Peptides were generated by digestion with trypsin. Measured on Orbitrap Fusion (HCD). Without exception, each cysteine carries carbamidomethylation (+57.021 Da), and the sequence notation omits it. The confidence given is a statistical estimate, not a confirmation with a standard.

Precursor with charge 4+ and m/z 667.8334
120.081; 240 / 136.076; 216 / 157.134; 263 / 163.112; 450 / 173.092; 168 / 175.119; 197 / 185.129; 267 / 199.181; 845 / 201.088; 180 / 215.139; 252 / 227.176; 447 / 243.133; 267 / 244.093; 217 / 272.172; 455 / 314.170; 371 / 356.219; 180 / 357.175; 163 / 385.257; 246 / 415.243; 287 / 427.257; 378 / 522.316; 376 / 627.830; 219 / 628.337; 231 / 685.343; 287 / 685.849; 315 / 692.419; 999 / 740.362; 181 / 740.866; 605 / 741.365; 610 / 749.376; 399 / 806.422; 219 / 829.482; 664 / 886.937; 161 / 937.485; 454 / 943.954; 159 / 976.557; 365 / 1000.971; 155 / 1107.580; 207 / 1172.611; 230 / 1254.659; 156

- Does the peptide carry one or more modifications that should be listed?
  No reportable modification.

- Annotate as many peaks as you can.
  - 175.119: y_1 +R
- 272.172: y_2 +P
- 385.257: y_3 +L
- 522.316: y_4 +H
- 692.419: y_6 +GI
- 829.482: y_7 +H
- 415.243: y_7^2
- 976.557: y_8 +F
- 1107.580: y_9 +M
- 1254.659: y_10 +F
- 627.830: y_10^2
- 685.343: y_11^2 +D
- 749.376: y_12^2 +Q
- 227.176: b_2 +IL
- 356.219: b_3 +E
- 427.257: b_4 +A
- 740.866: y_12-17^2
- 199.181: a_2
- 157.134: AI-28 internal
- 173.092: EA-28 internal
- 185.129: AI internal
- 201.088: EA internal
- 215.139: LE-28 internal
- 243.133: LE internal
- 244.093: EN internal
- 314.170: LEA internal
- 357.175: IEN internal
- 120.081: F immonium
- 628.337: y_10^2 M+1
- 685.849: y_11^2 M+1
- 741.365: y_12-17^2 M+1

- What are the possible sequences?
  ILEAIENDCIQDFMFHGIHLPR - secure

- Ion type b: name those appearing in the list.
  b2, b3 and b4.

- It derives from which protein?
  Condensin-2 complex subunit G2 (NCAPG2, Q86XI2), residues 277 to 298.